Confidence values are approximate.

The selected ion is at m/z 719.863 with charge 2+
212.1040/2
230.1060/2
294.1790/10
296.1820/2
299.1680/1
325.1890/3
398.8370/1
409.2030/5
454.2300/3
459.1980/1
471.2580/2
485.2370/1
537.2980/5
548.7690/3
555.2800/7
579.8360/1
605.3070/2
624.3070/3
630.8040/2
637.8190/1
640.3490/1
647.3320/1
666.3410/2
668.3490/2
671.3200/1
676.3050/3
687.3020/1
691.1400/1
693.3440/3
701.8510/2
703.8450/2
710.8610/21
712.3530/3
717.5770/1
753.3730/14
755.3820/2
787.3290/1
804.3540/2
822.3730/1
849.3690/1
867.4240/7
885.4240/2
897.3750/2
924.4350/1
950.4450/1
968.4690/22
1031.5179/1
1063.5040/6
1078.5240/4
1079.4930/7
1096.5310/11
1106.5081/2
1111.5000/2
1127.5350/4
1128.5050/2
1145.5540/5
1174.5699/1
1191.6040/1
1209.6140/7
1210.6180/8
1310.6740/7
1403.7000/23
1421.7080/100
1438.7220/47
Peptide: QTIQTNSEKDFK
Confidence: 0.99
Not ruled out: -
Modified residues: none
Formula: C61H99N17O23
Calculated monoisotopic mass: 1437.7100 Da
Matched intensity: 55%
Bond coverage: 10 of 11
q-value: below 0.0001
Organism: Flavobacterium johnsoniae
Neutral mass: 1437.711 Da
Residues whose order the peaks leave open: F11-K12
Peak labels:
212.1040/2 <b2-H2O>
230.1060/2 <?>
294.1790/10 <y2>
296.1820/2 <?>
299.1680/1 <?>
325.1890/3 <b3-H2O>
398.8370/1 <?>
409.2030/5 <y3>
454.2300/3 <b4-NH3>
459.1980/1 <?>
471.2580/2 <b4>
485.2370/1 <?>
537.2980/5 <y4>
548.7690/3 <y9++>
555.2800/7 <b5-NH3>
579.8360/1 <?>
605.3070/2 <y10++>
624.3070/3 <?>
630.8040/2 <?>
637.8190/1 <?>
640.3490/1 <?>
647.3320/1 <y11-NH3++>
666.3410/2 <y5>
668.3490/2 <b6-H2O>
671.3200/1 <?>
676.3050/3 <?>
687.3020/1 <?>
691.1400/1 <?>
693.3440/3 <?>
701.8510/2 <?>
703.8450/2 <?>
710.8610/21 <precursor-H2O++>
712.3530/3 <?>
717.5770/1 <?>
753.3730/14 <y6>
755.3820/2 <b7-H2O>
787.3290/1 <?>
804.3540/2 <?>
822.3730/1 <?>
849.3690/1 <?>
867.4240/7 <y7>
885.4240/2 <?>
897.3750/2 <?>
924.4350/1 <?>
950.4450/1 <y8-H2O>
968.4690/22 <y8>
1031.5179/1 <?>
1063.5040/6 <?>
1078.5240/4 <y9-H2O>
1079.4930/7 <y9-NH3>
1096.5310/11 <y9>
1106.5081/2 <?>
1111.5000/2 <?>
1127.5350/4 <b10-H2O>
1128.5050/2 <b10-NH3>
1145.5540/5 <b10>
1174.5699/1 <?>
1191.6040/1 <y10-H2O>
1209.6140/7 <y10>
1210.6180/8 <y10 isotope>
1310.6740/7 <y11>
1403.7000/23 <?>
1421.7080/100 <?>
1438.7220/47 <precursor>

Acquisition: Species: Flavobacterium johnsoniae. enzyme=trypsin. The mass spectrometer used for acquisition was timsTOF Pro.